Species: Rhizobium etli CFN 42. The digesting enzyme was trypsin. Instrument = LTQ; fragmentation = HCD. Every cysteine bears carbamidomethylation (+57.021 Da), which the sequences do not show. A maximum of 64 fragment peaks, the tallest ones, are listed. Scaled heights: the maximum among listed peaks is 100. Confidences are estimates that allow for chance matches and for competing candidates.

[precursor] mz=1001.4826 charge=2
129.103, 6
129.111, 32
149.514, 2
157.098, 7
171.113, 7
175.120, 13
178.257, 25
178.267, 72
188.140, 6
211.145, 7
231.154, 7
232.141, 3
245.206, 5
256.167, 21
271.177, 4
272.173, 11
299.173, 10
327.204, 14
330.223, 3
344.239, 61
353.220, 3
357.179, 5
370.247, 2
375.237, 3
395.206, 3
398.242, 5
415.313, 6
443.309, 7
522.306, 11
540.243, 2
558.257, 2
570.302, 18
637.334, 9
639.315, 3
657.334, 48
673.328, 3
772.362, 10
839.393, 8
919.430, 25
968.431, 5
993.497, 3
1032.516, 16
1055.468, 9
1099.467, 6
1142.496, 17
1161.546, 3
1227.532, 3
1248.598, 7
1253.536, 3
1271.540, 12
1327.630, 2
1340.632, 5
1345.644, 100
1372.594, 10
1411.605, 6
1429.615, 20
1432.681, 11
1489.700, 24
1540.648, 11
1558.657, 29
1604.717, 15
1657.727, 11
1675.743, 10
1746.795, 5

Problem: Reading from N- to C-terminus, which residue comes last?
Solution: The residue is arginine (R).

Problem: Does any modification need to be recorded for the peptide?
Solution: No modifications to list.

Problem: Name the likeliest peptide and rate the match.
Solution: GVVAADGSPSEIFDSPSNPR (almost certain, 99%)

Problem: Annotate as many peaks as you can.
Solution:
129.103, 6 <a2>
129.111, 32 <?>
149.514, 2 <?>
157.098, 7 <b2>
171.113, 7 <internal VA>
175.120, 13 <y1>
178.257, 25 <?>
178.267, 72 <?>
188.140, 6 <?>
211.145, 7 <?>
231.154, 7 <?>
232.141, 3 <?>
245.206, 5 <?>
256.167, 21 <b3>
271.177, 4 <?>
272.173, 11 <y2>
299.173, 10 <?>
327.204, 14 <b4>
330.223, 3 <?>
344.239, 61 <?>
353.220, 3 <?>
357.179, 5 <internal VAAD>
370.247, 2 <a5>
375.237, 3 <?>
395.206, 3 <?>
398.242, 5 <b5>
415.313, 6 <?>
443.309, 7 <?>
522.306, 11 <?>
540.243, 2 <?>
558.257, 2 <?>
570.302, 18 <y5>
637.334, 9 <?>
639.315, 3 <b8-H2O>
657.334, 48 <y6>
673.328, 3 <y12++>
772.362, 10 <y7>
839.393, 8 <?>
919.430, 25 <y8>
968.431, 5 <?>
993.497, 3 <?>
1032.516, 16 <y9>
1055.468, 9 <?>
1099.467, 6 <?>
1142.496, 17 <?>
1161.546, 3 <?>
1227.532, 3 <?>
1248.598, 7 <y11>
1253.536, 3 <?>
1271.540, 12 <?>
1327.630, 2 <b14-H2O>
1340.632, 5 <?>
1345.644, 100 <b14>
1372.594, 10 <?>
1411.605, 6 <?>
1429.615, 20 <?>
1432.681, 11 <?>
1489.700, 24 <y14>
1540.648, 11 <?>
1558.657, 29 <?>
1604.717, 15 <y15>
1657.727, 11 <?>
1675.743, 10 <?>
1746.795, 5 <y17>

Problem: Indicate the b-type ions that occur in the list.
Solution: b2, b3, b4, b5 and b14.

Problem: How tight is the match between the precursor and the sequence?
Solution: The error is +3.3 ppm relative to the theoretical m/z of 1001.4793.

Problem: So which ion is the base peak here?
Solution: Identity of m/z 1345.644: b14 - the first 14 residues (GVVAADGSPSEIFD), charge 1+.

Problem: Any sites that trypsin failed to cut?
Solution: Zero missed sites.